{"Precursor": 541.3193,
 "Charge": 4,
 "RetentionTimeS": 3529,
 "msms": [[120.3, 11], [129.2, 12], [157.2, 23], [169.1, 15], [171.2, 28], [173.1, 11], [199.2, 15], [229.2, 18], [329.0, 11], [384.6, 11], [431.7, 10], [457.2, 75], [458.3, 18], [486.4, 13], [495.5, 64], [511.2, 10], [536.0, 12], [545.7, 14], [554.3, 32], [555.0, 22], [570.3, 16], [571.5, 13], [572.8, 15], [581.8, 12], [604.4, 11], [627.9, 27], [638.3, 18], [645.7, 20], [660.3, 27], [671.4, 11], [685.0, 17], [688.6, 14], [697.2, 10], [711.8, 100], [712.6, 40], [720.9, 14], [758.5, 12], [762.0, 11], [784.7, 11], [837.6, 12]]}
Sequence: ALPAIEKAPEVTALSTLPGRK (confident, 99%)
Modified residues: none
Precursor mass error: +0.5 ppm
Explained intensity: 32%
Bonds covered: 9 of 20
Protein match: Dual-specificity RNA methyltransferase RlmN (rlmN, A9W383)
Location: 15-35
Protein's organism: Methylorubrum extorquens
Fragment annotation:
y1-H2O	129.2
a2	157.2
y4^2	229.2
y4	457.2
y4 M+1	458.3
b10^2	511.2
y5	570.3
y19^3	660.3
y6	671.4
y13^2	685.0
y14^2	720.9
y7	758.5
y15^2	784.7

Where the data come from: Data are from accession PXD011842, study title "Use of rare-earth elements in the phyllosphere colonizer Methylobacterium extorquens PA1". Sample: Methylorubrum extorquens PA1. Experimental condition: strain: PA1; material: bacterial cells. The proteins were cleaved with trypsin. Mass spectrometer Orbitrap Fusion, fragmentation HCD. Fragment masses are of low resolution, good to about 0.5 m/z.